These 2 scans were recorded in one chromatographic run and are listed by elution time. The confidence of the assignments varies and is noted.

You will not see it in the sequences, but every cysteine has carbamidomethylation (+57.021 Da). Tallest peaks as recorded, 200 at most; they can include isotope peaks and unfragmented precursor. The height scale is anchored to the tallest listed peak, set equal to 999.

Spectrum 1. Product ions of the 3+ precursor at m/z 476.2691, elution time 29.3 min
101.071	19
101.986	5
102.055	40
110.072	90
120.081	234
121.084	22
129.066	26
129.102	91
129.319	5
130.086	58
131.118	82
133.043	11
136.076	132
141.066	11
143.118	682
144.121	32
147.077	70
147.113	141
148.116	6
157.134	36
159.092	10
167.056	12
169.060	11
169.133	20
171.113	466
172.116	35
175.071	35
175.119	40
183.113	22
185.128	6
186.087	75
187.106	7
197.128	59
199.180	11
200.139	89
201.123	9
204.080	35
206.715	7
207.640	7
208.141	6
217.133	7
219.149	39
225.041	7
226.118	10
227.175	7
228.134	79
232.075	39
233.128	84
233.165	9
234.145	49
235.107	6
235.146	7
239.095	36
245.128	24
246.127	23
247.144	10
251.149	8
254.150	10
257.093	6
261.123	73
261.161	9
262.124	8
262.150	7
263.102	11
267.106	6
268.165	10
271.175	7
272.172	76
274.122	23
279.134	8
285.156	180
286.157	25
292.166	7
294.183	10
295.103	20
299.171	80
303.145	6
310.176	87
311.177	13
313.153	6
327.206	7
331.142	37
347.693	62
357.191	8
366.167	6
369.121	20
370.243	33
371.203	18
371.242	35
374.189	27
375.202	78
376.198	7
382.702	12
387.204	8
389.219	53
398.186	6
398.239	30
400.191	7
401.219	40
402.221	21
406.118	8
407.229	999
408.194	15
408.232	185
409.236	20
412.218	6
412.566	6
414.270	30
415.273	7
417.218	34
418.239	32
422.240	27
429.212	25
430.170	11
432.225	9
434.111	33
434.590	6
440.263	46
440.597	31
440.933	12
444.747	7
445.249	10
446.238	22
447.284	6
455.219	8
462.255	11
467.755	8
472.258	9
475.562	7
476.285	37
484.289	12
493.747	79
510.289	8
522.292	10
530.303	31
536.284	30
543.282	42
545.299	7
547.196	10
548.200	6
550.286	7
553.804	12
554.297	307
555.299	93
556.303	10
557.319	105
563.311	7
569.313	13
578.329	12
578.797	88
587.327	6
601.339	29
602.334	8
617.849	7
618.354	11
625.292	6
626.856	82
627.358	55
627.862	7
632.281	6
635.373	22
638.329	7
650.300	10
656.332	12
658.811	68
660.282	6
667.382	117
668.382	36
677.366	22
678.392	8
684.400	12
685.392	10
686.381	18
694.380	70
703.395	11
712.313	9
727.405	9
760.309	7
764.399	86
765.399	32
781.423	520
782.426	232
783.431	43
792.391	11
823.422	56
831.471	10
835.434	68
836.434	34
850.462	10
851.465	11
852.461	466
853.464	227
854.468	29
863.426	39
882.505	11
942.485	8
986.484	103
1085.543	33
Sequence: [Carbamyl]-LRYVANLFPYK [moderate, 80%]; [Carbamyl]-LRYVANIFPYK [very low, 10%]
Measured neutral mass: 1425.785 Da
Marked peaks, taking the likeliest candidate: 120.081 (F immonium); 121.084 (F immonium 13C); 129.102 (a(1)); 130.086 (y(1)-NH3); 136.076 (Y immonium); 143.118 (internal-VA-CO); 144.121 (internal-VA-CO 13C); 147.077 (y(2)-NH3++); 147.113 (y(1)); 148.116 (y(1) 13C); 171.113 (internal-VA); 172.116 (internal-VA 13C); 186.087 (internal-AN); 200.139 (internal-NL-CO); 217.133 (internal-FP-CO); 228.134 (internal-NL); 233.128 (internal-PY-CO); 233.165 (internal-LF-CO); 245.128 (internal-FP); 261.123 (internal-PY); 261.161 (internal-LF); 262.124 (internal-PY 13C); 285.156 (internal-VAN); 286.157 (internal-VAN 13C); 292.166 (y(2)-H2O); 299.171 (internal-ANL); 310.176 (y(2)); 311.177 (y(2) 13C); 375.202 (internal-NLF); 382.702 (y(6)-NH3++); 389.219 (y(3)-H2O); 398.239 (internal-VANL); 407.229 (y(3)); 408.194 (internal-FPY); 408.232 (y(3) 13C); 409.236 (y(3) 13C2); 446.238 (internal-ANLF); 467.755 (y(8)-NH3++); 472.258 (internal-NLFP); 536.284 (y(4)-H2O); 554.297 (y(4)); 555.299 (y(4) 13C); 556.303 (y(4) 13C2); 557.319 (b(4)-H2O); 667.382 (y(5)); 668.382 (y(5) 13C); 764.399 (y(6)-NH3); 765.399 (y(6)-NH3 13C); 781.423 (y(6)); 782.426 (y(6) 13C); 783.431 (y(6) 13C2); 835.434 (y(7)-NH3); 836.434 (y(7)-NH3 13C); 852.461 (y(7)); 853.464 (y(7) 13C); 854.468 (y(7) 13C2)

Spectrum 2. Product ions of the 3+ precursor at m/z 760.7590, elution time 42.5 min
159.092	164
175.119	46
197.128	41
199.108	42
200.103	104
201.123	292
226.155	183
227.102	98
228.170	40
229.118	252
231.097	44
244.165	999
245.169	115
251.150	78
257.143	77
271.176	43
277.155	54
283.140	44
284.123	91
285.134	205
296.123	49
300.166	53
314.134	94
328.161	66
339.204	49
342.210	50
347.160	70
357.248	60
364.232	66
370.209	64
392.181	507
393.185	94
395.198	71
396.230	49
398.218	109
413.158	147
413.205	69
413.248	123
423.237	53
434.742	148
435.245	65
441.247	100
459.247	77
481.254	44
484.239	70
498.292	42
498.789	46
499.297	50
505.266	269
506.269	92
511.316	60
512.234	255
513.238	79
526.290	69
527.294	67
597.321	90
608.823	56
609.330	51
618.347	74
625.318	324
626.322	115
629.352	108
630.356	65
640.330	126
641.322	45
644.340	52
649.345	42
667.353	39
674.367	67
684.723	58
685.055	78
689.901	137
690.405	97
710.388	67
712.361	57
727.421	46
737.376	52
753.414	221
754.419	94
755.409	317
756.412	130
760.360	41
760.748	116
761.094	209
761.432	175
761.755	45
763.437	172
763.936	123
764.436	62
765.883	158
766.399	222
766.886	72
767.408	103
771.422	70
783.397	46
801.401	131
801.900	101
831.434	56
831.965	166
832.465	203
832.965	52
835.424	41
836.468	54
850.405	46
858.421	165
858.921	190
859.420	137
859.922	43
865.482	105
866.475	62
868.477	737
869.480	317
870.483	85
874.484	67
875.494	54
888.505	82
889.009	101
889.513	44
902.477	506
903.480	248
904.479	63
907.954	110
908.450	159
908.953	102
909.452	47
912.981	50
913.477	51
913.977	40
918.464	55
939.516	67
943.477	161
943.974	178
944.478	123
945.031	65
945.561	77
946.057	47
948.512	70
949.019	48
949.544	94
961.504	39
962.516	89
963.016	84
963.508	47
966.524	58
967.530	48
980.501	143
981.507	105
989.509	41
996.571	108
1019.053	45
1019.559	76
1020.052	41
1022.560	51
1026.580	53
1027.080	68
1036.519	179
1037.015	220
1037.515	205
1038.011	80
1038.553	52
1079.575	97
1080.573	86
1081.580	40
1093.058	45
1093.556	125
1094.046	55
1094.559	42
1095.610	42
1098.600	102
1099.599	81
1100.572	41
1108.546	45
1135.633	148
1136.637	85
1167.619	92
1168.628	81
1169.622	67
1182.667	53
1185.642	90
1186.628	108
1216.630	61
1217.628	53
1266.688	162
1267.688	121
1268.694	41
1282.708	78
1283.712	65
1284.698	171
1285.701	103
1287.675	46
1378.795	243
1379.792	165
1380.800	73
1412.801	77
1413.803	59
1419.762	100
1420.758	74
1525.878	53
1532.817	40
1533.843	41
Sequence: DLYLIHFPVSVKPGEEVIPK [very high, 99%]
Measured neutral mass: 2279.255 Da
Stretches of unproven order: D1-L2, P8-V9, G14-E16, P19-K20
Marked peaks: 197.128 (internal-PV); 201.123 (a(2)); 226.155 (y(2)-H2O); 228.170 (internal-VK); 229.118 (b(2)); 244.165 (y(2)); 245.169 (y(2) 13C); 251.150 (internal-IH); 277.155 (internal-LY); 284.123 (internal-PGE); 285.134 (internal-HF); 357.248 (y(3)); 364.232 (internal-LIH); 392.181 (b(3)); 393.185 (b(3) 13C); 398.218 (internal-IHF); 434.742 (y(8)++); 435.245 (y(8)++ 13C); 481.254 (internal-HFPV); 498.789 (y(9)++); 505.266 (b(4)); 506.269 (b(4) 13C); 512.234 (internal-PGEEV); 513.238 (internal-PGEEV 13C); 527.294 (internal-YLIH); 618.347 (b(5)); 625.318 (internal-PGEEVI); 626.322 (internal-PGEEVI 13C); 684.723 (y(18)+++); 685.055 (y(18)+++ 13C); 689.901 (y(13)++); 690.405 (y(13)++ 13C); 753.414 (y(7)-H2O); 754.419 (y(7)-H2O 13C); 755.409 (b(6)); 756.412 (b(6) 13C); 763.437 (y(14)++); 763.936 (y(14)++ 13C); 764.436 (y(14)++ 13C2); 771.422 (y(7)); 831.965 (y(15)++); 832.465 (y(15)++ 13C); 832.965 (y(15)++ 13C2); 868.477 (y(8)); 869.480 (y(8) 13C); 870.483 (y(8) 13C2); 874.484 (a(7)); 875.494 (a(7) 13C); 888.505 (y(16)++); 889.009 (y(16)++ 13C); 889.513 (y(16)++ 13C2); 902.477 (b(7)); 903.480 (b(7) 13C); 904.479 (b(7) 13C2); 912.981 (b(16)++); 913.477 (b(16)++ 13C); 913.977 (b(16)++ 13C2); 962.516 (b(17)++); 963.016 (b(17)++ 13C); 996.571 (y(9)); 1019.053 (b(18)++); 1019.559 (b(18)++ 13C); 1020.052 (b(18)++ 13C2); 1026.580 (y(18)++); 1027.080 (y(18)++ 13C); 1098.600 (b(9)); 1099.599 (b(9) 13C); 1167.619 (b(10)-H2O); 1168.628 (b(10)-H2O 13C); 1169.622 (b(10)-H2O 13C2); 1182.667 (y(11)); 1185.642 (b(10)); 1266.688 (b(11)-H2O); 1267.688 (b(11)-H2O 13C); 1268.694 (b(11)-H2O 13C2); 1284.698 (b(11)); 1285.701 (b(11) 13C); 1378.795 (y(13)); 1379.792 (y(13) 13C); 1380.800 (y(13) 13C2); 1412.801 (b(12)); 1413.803 (b(12) 13C); 1525.878 (y(14))

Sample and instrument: The sample was taken from Homo sapiens. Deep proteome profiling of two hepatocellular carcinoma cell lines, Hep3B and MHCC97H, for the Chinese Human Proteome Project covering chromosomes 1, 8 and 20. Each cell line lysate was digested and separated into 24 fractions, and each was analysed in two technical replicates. Fragmentation type: HCD.